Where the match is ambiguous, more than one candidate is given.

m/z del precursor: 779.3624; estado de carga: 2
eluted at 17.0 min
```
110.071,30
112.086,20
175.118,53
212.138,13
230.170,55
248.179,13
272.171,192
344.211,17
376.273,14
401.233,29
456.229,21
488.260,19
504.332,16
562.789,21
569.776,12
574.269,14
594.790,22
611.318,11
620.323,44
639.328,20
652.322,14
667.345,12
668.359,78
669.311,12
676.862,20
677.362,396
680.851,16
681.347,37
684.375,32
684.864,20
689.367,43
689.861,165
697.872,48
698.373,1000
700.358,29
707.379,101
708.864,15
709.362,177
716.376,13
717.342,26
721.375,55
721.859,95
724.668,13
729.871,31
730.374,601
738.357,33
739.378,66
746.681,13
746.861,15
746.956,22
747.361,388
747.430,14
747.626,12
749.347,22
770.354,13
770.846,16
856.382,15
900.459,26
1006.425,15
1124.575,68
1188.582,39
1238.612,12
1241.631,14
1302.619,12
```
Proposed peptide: (+229.16)-GGGPGM(+15.99)GGRFS(+79.97)PR
Estimated confidence: almost certain, 99%
Could also be: none close
Formula: C59[13C]4H102N20[15N]O21PS | Explained intensity: 33% | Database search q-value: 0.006 | Protein match: Serine/arginine-rich splicing factor 5 (srsf5a, Q6TGT9) | Protein positions: 79-91 | Organism: Danio rerio | Precursor neutral mass: 1556.710 Da | Order not fixed by the main ion series: G1-G2, P4-M6, G7-S11
Peak assignments:
112.086  imm. R-NH3
175.118  y1
230.170  cleaved tag
272.171  y2
344.211  b2
401.233  b3
488.260  y4-H3PO4
594.790  b11-H3PO4(2+)
730.374  parent-H3PO4(2+)
747.361  parent-CH4SO(2+)
770.354  parent-H2O(2+)
770.846  parent-NH3(2+)
856.382  y7
1188.582  b11-H3PO4

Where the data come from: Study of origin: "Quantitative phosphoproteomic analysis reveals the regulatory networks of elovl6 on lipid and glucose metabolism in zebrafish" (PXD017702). The sample was prepared from Danio rerio. Sample details: material: liver; extract: IMAC phosphopeptide enrichment; tmt mix: wild type and elovl6 knockout livers. Digestion: trypsin. For these measurements the instrument was Q Exactive Plus and fragmentation was done by HCD.